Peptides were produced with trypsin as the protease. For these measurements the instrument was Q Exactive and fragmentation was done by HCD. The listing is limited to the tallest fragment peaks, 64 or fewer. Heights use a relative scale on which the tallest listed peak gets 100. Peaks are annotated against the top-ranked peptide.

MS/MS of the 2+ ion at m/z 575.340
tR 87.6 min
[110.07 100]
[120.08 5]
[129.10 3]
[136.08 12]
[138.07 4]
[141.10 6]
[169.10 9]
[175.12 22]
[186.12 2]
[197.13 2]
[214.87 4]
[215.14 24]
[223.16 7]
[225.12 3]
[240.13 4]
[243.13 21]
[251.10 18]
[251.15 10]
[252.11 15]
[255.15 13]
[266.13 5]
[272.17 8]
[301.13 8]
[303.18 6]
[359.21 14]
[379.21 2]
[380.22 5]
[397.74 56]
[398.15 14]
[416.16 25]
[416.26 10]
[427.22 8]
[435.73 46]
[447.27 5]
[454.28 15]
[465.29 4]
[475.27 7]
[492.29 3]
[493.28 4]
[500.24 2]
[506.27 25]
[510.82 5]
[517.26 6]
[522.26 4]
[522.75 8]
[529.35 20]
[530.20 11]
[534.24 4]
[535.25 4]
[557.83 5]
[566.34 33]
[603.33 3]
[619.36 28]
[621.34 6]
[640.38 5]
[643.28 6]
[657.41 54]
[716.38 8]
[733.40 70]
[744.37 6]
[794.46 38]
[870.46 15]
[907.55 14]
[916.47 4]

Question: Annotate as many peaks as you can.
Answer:
175.12	y1 +R
303.18	y2 +Q
416.26	y3 +I
529.35	y4 +I
657.41	y5 +Q
794.46	y6 +H
397.74	y6 2+
907.55	y7 +L
454.28	y7 2+
510.82	y8 2+ +L
243.13	b2 +EL
493.28	b4 +LH
640.38	y5-NH3
225.12	b2-H2O
475.27	b4-H2O
603.33	b5-H2O
215.14	a2
465.29	a4
566.34	prec-H2O 2+
223.16	int(LH-CO)
251.15	int(LH)
266.13	int(HQ)
379.21	int(LHQ)
492.29	int(LLHQ)
110.07	Imm-H

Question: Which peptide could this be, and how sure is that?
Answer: ELLHQIIQR
Confidence: confident